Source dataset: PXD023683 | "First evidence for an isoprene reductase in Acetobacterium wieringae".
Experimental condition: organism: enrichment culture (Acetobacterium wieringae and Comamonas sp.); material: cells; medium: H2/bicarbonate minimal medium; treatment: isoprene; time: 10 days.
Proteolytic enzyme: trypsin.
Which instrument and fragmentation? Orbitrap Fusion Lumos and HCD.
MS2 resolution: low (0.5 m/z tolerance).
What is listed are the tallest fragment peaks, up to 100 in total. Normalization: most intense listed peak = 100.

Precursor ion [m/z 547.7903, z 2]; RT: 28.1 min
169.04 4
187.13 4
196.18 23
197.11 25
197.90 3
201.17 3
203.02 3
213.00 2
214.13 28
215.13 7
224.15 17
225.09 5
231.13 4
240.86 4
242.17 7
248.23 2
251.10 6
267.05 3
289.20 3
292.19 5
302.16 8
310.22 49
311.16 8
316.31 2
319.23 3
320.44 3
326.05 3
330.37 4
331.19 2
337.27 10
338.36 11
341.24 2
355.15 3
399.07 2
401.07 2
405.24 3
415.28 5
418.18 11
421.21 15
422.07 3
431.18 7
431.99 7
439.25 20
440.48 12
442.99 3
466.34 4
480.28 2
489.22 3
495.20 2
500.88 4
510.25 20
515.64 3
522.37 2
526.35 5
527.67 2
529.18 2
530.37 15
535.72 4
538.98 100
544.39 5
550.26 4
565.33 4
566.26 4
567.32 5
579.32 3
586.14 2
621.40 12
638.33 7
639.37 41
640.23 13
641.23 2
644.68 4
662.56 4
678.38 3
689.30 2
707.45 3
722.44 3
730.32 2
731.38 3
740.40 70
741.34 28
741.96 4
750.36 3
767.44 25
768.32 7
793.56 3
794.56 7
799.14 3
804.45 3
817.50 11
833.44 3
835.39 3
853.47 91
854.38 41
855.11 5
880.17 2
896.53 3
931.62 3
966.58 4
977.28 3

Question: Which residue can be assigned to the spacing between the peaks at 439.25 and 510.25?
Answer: The gap comes to 71.00. The residue that fits is alanine (A), residue mass 71.04.

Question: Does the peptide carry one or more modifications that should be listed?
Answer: None.

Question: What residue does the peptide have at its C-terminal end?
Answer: K (lysine).

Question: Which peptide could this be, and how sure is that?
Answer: QILTEAEYK, 0.99

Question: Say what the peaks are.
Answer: 538.98 -> p-H2O++, 853.47 -> y7, 740.40 -> y6, 310.22 -> y2, 639.37 -> y5, 854.38 -> y7 isotope, 214.13 -> a2, 741.34 -> y6 isotope, 767.44 -> b7-H2O, 439.25 -> y3, 510.25 -> y4, 224.15 -> b2-H2O, 421.21 -> y3-H2O, 640.23 -> y5 isotope, 621.40 -> y5-H2O, 338.36 -> b3-NH3, 337.27 -> b3-H2O, 242.17 -> b2, 292.19 -> y2-H2O, 567.32 -> b5-H2O, 966.58 -> y8, 422.07 -> y3-H2O isotope